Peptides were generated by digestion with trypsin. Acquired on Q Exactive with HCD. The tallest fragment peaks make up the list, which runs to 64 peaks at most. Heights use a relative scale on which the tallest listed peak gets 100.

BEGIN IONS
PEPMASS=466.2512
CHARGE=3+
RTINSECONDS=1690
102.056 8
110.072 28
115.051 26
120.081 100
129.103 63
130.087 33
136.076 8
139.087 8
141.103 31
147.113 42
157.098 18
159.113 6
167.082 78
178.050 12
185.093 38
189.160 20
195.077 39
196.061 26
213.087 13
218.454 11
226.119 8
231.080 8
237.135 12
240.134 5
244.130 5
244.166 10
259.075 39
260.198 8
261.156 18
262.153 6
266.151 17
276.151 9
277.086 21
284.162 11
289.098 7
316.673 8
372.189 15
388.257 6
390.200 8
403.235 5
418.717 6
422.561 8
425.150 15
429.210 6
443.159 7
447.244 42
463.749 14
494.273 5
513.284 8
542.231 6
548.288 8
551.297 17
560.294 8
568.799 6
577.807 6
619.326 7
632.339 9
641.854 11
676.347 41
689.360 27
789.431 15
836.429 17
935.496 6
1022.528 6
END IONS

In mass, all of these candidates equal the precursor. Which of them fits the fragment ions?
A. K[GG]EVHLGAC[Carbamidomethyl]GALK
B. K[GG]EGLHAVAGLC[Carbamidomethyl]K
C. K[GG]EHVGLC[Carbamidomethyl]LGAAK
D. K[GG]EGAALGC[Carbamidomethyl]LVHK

Answer: A (K[GG]EVHLGAC[Carbamidomethyl]GALK). A count of matched b and y ions gives 11 for A, 6 for B, 6 for C and 5 for D.

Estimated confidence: secure, 99%
Ions assigned: 147.11 is y1 +K, 260.20 is y2 +L, 388.26 is y4 +GA, 548.29 is y5 +C[Carbamidomethyl], 619.33 is y6 +A, 676.35 is y7 +G, 789.43 is y8 +L, 463.75 is y9(2+) +H, 513.28 is y10(2+) +V, 577.81 is y11(2+) +E, 372.19 is b2 +K[GG]E, 129.10 is y1-18, 130.09 is y1-17, 568.80 is y11-18(2+), 289.10 is internal-GAC[Carbamidomethyl], 102.06 is immonium E, 110.07 is immonium H